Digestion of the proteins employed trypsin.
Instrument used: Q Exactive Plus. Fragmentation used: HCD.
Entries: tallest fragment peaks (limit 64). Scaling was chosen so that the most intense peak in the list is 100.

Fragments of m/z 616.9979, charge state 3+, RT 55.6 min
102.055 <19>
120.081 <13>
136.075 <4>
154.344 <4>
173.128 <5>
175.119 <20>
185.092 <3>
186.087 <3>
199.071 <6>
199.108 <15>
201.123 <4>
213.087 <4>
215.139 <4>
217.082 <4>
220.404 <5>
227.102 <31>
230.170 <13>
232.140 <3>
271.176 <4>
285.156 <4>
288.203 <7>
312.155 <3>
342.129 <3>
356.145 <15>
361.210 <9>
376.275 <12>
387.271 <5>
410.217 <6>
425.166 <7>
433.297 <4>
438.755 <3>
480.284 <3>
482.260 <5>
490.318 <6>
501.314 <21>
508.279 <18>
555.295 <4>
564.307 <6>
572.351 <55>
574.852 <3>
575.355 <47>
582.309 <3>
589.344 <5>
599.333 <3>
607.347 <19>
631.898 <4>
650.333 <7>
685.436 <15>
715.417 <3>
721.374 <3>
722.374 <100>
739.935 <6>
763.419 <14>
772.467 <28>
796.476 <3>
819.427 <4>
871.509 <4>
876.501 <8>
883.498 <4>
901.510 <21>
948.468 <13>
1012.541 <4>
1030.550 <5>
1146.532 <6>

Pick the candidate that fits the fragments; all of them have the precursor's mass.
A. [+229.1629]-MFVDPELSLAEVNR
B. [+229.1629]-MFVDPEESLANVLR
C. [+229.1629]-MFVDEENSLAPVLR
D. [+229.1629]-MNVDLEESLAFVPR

B, i.e. [+229.1629]-MFVDPEESLANVLR. The matched b and y ions number 10 for A, 16 for B, 8 for C and 3 for D.

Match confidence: confident, 99%
Ions assigned:
y1+: 175.12
y2+: 288.20
y3+: 387.27
y4+: 501.31
y5+: 572.35
y6+: 685.44
y7+: 772.47
y8+: 901.51
y9+: 1030.55
y10++: 564.31
b1+: 361.21
b2+: 508.28
b3+: 607.35
b4+: 722.37
b5+: 819.43
b6+: 948.47
y2-NH3+: 271.18
y8-H2O+: 883.50
y9-H2O+: 1012.54
y10-H2O++: 555.30
b8-H2O+: 1146.53
a2+: 480.28
internal SL-CO: 173.13
internal DP-CO: 185.09
internal AN: 186.09
internal ES-H2O: 199.07
internal PE-CO: 199.11
internal SL: 201.12
internal DP: 213.09
internal ES: 217.08
internal PE: 227.10
internal ANV: 285.16
internal VDP: 312.16
internal DPE: 342.13
internal PEE: 356.15
E immonium: 102.06
F immonium: 120.08
whole tag: 230.17